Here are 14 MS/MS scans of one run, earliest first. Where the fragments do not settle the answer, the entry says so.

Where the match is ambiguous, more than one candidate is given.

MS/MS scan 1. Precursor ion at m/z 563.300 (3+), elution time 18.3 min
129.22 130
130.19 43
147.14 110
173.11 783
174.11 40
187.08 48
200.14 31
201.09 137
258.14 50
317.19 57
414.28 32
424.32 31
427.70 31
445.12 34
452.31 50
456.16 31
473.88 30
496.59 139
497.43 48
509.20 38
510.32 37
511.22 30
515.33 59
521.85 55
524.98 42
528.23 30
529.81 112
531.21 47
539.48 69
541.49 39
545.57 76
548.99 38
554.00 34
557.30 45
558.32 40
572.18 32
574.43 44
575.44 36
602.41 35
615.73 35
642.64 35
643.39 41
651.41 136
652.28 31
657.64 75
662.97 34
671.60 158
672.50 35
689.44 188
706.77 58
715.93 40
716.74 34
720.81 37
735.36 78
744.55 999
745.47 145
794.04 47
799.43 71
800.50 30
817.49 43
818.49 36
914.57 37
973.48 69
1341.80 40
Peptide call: TVGEAKEGVKN[+0.9840]AADAVK
How sure: 0.75
Close rivals: none in contention
Peak labels: 147.14: y1, 173.11: a2, 201.09: b2, 258.14: b3, 317.19: y3, 414.28: y4-18, 496.59: y15^3, 529.81: y16^3, 574.43: y6, 615.73: y12^2, 651.41: y13^2, 689.44: y7, 715.93: y14^2, 744.55: y15^2, 794.04: y16^2, 799.43: y8-18, 800.50: y8-18 M+1, 817.49: y8, 973.48: y10

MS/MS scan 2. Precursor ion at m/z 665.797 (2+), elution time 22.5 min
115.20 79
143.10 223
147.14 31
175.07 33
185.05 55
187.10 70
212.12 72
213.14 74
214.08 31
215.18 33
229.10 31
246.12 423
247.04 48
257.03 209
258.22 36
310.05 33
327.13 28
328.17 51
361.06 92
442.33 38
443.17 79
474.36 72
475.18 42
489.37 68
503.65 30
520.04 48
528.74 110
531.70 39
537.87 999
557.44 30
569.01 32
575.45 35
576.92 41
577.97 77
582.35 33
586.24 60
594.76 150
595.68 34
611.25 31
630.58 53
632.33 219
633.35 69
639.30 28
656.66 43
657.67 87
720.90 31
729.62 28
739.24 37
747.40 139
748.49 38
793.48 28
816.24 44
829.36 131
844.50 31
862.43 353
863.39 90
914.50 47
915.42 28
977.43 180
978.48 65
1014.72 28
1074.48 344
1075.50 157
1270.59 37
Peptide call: AANPDN[+0.9840]DGTIDAR
How sure: 0.99
Close rivals: none in contention
Mods: deamidation on N6 | Elemental formula: C52H83N17O24 | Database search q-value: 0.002 | Taxon: Methylorubrum extorquens
Peak labels: 115.20: a2, 143.10: b2, 175.07: y1, 246.12: y2, 257.03: b3, 361.06: y3, 474.36: y4, 489.37: y9^2, 528.74: y10-18^2, 537.87: y10^2, 575.45: y5, 594.76: y11^2, 632.33: y6, 633.35: y6 M+1, 657.67: prec-17^2, 739.24: b8-17, 747.40: y7, 748.49: y7 M+1, 829.36: a9, 862.43: y8, 863.39: y8 M+1, 977.43: y9, 978.48: y9 M+1, 1074.48: y10, 1075.50: y10 M+1

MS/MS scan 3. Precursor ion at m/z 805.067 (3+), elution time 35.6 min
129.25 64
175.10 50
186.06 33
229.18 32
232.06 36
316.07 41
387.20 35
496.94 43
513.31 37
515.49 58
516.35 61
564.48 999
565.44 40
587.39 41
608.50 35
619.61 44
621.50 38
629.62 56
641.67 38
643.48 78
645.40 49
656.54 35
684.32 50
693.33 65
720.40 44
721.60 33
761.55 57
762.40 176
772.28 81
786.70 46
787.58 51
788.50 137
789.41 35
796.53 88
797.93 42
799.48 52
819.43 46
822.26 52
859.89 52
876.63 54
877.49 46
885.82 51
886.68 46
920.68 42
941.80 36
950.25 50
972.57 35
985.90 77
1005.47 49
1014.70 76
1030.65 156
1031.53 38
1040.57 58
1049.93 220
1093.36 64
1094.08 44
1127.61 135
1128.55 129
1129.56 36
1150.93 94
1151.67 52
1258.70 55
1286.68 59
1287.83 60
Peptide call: LN[+0.9840]SAGAEQVTGKEPPGGVTSSNSPK
How sure: 0.90
Close rivals: LNSAGAEQ[+0.9840]VTGKEPPGGVTSSNSPK (prob. 0.05)
Mods: deamidation on N2 | Elemental formula: C100H165N29O40 | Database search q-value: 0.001
Peak labels (best match): 129.25: y1-18, 229.18: b2, 387.20: b4, 564.48: y12^2, 720.40: y7, 772.28: b8 or y16^2, 797.93: b17^2, 819.43: y8, 885.82: y18^2, 950.25: y19^2, 972.57: b10, 1030.65: y11, 1031.53: y11 M+1, 1049.93: y22^2, 1093.36: y23^2, 1127.61: y12, 1150.93: y24^2, 1286.68: b13

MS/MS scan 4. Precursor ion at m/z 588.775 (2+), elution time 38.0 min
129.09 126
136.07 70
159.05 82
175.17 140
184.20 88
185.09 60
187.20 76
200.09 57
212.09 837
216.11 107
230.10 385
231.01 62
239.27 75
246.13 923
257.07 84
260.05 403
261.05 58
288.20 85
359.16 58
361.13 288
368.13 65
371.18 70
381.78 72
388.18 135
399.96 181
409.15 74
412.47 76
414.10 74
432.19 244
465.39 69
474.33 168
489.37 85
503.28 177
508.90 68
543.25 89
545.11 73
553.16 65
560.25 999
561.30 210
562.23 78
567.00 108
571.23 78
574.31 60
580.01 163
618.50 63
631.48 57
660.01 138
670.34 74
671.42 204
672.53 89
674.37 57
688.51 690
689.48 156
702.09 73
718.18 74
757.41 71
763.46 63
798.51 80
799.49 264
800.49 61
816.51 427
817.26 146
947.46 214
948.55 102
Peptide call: [+43.0058]-SVMQQGAADAR
How sure: 0.85
Close rivals: none in contention
Mods: carbamylation on the N-terminus | Elemental formula: C45H77N17O18S | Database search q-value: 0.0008
Peak labels: 175.17: y1, 212.09: b2-18, 230.10: b2, 246.13: y2, 361.13: b3 or y3, 432.19: y4, 474.33: y9^2, 503.28: y5, 543.25: y6-17, 560.25: y6, 561.30: y6 M+1, 580.01: prec-18^2, 670.34: y7-18, 674.37: b6, 688.51: y7, 689.48: y7 M+1, 816.51: y8, 947.46: y9, 948.55: y9 M+1

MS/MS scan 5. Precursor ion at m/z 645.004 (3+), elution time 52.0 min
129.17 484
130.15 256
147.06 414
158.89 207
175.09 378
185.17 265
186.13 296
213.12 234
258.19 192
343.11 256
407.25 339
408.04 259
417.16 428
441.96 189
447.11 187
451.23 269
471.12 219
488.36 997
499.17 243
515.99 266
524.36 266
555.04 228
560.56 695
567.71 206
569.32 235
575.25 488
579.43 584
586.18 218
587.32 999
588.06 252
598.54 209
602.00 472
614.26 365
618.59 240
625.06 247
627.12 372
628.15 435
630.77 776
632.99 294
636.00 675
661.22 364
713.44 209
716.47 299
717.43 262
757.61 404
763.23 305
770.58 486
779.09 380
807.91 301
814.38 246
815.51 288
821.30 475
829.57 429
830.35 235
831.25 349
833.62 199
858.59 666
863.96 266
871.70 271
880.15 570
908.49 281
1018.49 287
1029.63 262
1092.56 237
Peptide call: SSTTDK[+43.0058]IKGAANEVAGNVK
How sure: 0.80
Close rivals: SSTTDKIK[+43.0058]GAANEVAGNVK (prob. 0.05)
Taxon: Methylorubrum extorquens
Peak labels (best match): 129.17: y1-18, 147.06: y1, 175.09: b2, 417.16: y4, 451.23: y9^2, 488.36: y5, 569.32: y6-18, 579.43: y12^2, 587.32: y6, 636.00: y13^2, 716.47: y7, 779.09: y15^2, 829.57: y16^2, 880.15: y17^2, 1029.63: y11

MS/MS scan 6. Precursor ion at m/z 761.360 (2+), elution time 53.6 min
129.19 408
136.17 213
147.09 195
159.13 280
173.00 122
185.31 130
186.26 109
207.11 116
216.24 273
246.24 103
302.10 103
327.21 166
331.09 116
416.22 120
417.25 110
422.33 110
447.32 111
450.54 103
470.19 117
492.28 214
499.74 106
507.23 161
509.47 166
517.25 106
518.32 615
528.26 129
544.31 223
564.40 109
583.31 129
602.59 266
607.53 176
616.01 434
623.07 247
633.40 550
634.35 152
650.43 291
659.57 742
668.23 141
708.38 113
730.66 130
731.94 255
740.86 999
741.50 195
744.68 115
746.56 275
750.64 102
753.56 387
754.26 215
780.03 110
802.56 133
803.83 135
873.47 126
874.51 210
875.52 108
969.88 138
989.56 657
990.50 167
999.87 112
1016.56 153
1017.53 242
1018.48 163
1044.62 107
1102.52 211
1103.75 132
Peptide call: [+43.0058]-EFWGSAAADKPGSR
How sure: 0.30
Close rivals: none in contention
Peak labels: 159.13: Imm-W, 173.00: b1, 416.22: y4, 544.31: y5, 650.43: b5, 659.57: y6, 730.66: y7, 1016.56: y11

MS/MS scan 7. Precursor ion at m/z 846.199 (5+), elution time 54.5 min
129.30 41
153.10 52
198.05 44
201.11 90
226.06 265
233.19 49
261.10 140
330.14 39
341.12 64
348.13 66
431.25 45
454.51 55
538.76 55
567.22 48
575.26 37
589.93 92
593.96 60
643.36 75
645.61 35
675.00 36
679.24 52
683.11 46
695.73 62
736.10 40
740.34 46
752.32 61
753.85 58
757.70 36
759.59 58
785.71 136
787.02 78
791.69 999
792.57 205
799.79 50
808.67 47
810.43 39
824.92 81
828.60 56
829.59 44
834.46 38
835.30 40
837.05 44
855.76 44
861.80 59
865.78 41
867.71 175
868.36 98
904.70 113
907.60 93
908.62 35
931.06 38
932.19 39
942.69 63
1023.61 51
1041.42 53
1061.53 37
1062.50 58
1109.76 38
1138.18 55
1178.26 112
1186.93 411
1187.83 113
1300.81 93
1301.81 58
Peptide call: MESFPKPPFPDQPQPMPGATNAMNPKPDHGETSYKGSGR as its M+1 isotope
How sure: 0.90
Close rivals: none in contention
Mods: none | Elemental formula: C184H277N51O58S3 | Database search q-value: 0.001
Peak labels: 233.19: a2, 261.10: b2, 330.14: b3-18, 348.13: b3, 589.93: y11^2, 785.71: y23-18^3 or y23-17^3, 791.69: y23^3, 867.71: y25^3, 931.06: y17^2, 1041.42: y10, 1061.53: b9, 1109.76: y21^2, 1138.18: y22^2, 1186.93: y23^2, 1300.81: y25^2

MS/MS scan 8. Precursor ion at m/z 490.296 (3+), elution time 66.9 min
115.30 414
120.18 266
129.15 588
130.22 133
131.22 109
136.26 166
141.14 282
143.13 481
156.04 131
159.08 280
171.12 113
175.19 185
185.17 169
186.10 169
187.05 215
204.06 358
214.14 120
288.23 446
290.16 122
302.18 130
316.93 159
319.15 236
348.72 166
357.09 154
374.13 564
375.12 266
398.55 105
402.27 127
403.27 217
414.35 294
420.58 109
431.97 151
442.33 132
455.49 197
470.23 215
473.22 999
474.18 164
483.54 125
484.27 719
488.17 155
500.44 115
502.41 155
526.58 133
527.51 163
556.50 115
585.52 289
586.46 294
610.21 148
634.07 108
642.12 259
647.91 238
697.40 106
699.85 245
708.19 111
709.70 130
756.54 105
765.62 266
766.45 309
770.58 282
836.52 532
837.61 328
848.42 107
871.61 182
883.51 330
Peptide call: ADLGIKN[+0.9840]GLIVGIGK
How sure: 0.98
Close rivals: none in contention
Mods: deamidation on N7 | Elemental formula: C66H117N17O20 | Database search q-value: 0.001 | Taxon: Methylorubrum extorquens
Peak labels: 129.15: y1-18, 159.08: a2 or y3^2, 186.10: y2-18, 187.05: b2, 204.06: y2, 374.13: y4, 442.33: b9^2 or a5, 470.23: b5, 473.22: y5, 474.18: y5 M+1, 484.27: prec-18^3, 500.44: y10^2, 585.52: y12^2, 586.46: y6, 642.12: y13^2, 756.54: y8, 770.58: b8, 871.61: y9, 883.51: b9

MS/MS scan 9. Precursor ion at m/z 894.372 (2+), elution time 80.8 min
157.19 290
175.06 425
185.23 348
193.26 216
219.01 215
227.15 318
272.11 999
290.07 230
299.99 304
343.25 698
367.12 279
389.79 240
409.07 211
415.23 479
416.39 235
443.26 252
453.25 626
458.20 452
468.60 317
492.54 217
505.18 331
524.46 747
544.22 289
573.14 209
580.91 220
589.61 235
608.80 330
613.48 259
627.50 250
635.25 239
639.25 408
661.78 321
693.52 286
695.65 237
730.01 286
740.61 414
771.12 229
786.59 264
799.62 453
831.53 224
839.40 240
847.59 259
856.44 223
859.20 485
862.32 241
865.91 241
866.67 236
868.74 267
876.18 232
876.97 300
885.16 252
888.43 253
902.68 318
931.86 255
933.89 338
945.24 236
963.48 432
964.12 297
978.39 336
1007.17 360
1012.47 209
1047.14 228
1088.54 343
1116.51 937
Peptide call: [+43.0058]-DIADDVGGYAEDAYDR
How sure: 0.90
Close rivals: none in contention
Mods: carbamylation on the N-terminus | Elemental formula: C74H106N20O32 | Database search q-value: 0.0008
Peak labels: 157.19: y1-18, 175.06: y1, 272.11: b2, 290.07: y2, 343.25: b3, 453.25: y3, 458.20: b4, 524.46: y4, 573.14: b5, 639.25: y5, 839.40: y7, 1116.51: y10

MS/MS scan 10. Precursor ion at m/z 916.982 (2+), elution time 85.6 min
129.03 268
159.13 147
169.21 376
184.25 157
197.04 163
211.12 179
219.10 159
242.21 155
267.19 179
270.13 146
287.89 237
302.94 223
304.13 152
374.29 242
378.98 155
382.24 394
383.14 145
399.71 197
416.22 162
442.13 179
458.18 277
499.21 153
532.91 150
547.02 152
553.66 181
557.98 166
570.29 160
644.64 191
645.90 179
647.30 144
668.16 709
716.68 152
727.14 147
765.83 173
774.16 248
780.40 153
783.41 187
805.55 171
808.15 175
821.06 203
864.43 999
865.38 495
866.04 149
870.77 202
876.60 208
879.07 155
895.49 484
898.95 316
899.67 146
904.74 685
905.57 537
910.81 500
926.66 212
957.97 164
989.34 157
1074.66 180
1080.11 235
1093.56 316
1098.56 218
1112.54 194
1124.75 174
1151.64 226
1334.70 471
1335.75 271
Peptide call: [+43.0058]-DGSPVPLFLPHGDPITK
How sure: 0.40
Close rivals: none in contention
Peak labels: 129.03: y1-18, 159.13: b1, 302.94: b3, 382.24: b4-18, 383.14: b4-18 M+1, 458.18: y4, 499.21: b5, 668.16: y12^2, 765.83: y14^2, 864.43: y8, 865.38: y8 M+1, 1124.75: y10, 1334.70: y12, 1335.75: y12 M+1

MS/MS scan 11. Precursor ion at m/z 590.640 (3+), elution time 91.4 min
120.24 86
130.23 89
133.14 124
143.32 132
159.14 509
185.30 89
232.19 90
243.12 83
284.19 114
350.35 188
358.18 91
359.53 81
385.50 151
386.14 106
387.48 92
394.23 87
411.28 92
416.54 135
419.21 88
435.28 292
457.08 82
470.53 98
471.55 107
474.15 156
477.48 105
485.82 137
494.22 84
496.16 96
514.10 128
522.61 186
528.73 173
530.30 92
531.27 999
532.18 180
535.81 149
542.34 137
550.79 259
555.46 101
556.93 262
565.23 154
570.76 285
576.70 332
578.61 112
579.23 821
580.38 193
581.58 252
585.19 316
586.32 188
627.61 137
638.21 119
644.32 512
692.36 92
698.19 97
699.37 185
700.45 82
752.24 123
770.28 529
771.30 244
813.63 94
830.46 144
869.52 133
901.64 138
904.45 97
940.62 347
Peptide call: [+43.0058]-RADIEAAVAWLGNQGR
How sure: 0.45
Close rivals: none in contention
Peak labels: 159.14: Imm-W, 232.19: y2, 243.12: a2, 350.35: b6^2, 358.18: a3, 386.14: b3, 435.28: b8^2, 474.15: y4, 531.27: y5, 532.18: y5 M+1, 644.32: y6, 699.37: b6, 700.45: b6 M+1, 770.28: b7 or b14^2, 830.46: y7, 869.52: b8, 901.64: y8, 940.62: b9

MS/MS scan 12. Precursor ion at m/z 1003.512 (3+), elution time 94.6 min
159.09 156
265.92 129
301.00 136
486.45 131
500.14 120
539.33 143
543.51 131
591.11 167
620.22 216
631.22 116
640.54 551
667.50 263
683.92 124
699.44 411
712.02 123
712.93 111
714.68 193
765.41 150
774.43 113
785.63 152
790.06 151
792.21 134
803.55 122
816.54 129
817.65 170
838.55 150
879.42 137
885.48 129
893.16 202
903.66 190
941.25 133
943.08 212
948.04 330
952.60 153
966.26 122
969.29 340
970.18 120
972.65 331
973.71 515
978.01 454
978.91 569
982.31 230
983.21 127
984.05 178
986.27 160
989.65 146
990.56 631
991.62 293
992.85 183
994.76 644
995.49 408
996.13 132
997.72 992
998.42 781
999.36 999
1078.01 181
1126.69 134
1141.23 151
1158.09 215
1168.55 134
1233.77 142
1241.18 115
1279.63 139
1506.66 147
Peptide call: unassigned

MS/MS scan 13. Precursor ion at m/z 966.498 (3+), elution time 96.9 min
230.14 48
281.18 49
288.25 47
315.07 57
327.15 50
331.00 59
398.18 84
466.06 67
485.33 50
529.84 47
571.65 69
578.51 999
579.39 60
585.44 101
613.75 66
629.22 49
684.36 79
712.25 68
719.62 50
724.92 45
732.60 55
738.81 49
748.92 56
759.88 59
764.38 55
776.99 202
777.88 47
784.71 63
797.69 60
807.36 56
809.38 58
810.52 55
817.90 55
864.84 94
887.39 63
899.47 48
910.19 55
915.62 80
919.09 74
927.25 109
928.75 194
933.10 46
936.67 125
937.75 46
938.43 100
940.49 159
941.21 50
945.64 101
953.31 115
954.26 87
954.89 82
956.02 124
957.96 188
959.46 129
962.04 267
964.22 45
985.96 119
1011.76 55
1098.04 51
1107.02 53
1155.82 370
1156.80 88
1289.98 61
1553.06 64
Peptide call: [+43.0058]-GLHDYTVVTGTGTPDGGAPPYQVVALLR
How sure: 0.30
Close rivals: none in contention
Peak labels: 288.25: y2, 571.65: y5, 578.51: y10^2, 719.62: y14-18^2, 776.99: y15^2, 928.75: b8, 962.04: y8, 985.96: y20^2, 1011.76: b9-18, 1155.82: y10, 1156.80: y10 M+1, 1553.06: y15

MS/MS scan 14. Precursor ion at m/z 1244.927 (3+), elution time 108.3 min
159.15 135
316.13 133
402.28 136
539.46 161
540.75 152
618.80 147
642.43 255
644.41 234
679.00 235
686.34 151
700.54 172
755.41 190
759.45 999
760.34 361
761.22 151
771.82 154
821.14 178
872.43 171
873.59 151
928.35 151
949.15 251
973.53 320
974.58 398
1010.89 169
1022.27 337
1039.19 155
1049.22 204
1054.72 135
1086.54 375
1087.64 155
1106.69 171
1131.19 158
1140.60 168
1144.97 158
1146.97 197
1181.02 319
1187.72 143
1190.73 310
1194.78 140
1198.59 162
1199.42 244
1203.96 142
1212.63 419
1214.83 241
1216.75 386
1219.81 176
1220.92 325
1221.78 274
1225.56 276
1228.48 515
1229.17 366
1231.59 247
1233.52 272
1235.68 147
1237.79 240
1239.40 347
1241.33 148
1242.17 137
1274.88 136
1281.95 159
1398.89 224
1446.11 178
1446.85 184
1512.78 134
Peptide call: LGEADEIAHAVEYLASDEAGFVNGSTLTIN[+0.9840]GGQHFV
How sure: 0.90
Close rivals: none in contention
Mods: deamidation on N30 | Elemental formula: C164H246N42O58 | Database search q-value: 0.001
Peak labels: 402.28: y3, 644.41: y6, 759.45: y7, 760.34: y7 M+1, 872.43: y8, 973.53: y9, 1086.54: y10, 1087.64: y10 M+1, 1106.69: b11, 1144.97: b22^2, 1187.72: y11, 1235.68: b12, 1239.40: prec-18^3, 1274.88: y12

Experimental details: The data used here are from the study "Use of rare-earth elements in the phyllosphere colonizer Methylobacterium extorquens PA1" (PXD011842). This one is from Methylorubrum extorquens PA1. The protein sample was treated with trypsin for digestion. Measured on Orbitrap Fusion (HCD). Fragment masses are of low resolution, good to about 0.5 m/z.